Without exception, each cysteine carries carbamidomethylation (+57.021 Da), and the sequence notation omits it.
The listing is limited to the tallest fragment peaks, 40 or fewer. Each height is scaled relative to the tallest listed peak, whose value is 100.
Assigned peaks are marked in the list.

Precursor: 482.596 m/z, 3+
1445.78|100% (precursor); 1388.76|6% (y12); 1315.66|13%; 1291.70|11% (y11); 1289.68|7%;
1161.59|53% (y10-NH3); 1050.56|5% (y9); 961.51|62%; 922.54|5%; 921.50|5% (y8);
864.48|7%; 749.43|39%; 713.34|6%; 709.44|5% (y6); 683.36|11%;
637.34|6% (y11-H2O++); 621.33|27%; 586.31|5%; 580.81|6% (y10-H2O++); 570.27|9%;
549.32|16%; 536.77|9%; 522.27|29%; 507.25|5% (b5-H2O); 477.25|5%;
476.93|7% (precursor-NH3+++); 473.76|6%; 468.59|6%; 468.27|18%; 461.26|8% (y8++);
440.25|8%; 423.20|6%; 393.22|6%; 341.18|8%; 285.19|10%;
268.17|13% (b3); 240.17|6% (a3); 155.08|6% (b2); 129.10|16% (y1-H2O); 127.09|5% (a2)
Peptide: GPLQEPDHQALLK
Match probability: 0.99
Other candidates: none found
Matched intensity: 45%
Neutral mass: 1444.766 Da

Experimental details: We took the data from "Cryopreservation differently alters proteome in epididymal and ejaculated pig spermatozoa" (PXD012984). Biological source: Sus scrofa domesticus. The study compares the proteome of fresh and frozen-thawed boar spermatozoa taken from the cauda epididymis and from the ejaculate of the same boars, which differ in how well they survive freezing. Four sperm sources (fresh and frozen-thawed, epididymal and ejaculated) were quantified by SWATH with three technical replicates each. Sperm pellets extracted in urea/thiourea/CHAPS buffer, cleaned by 1D SDS-PAGE, in-gel trypsin digestion; nanoLC C18 180 min gradient on TripleTOF 5600, data-dependent acquisition for the spectral library and SWATH for quantification. Sample conditions: material: spermatozoa. Enzyme: trypsin. The instrument used was TripleTOF 5600.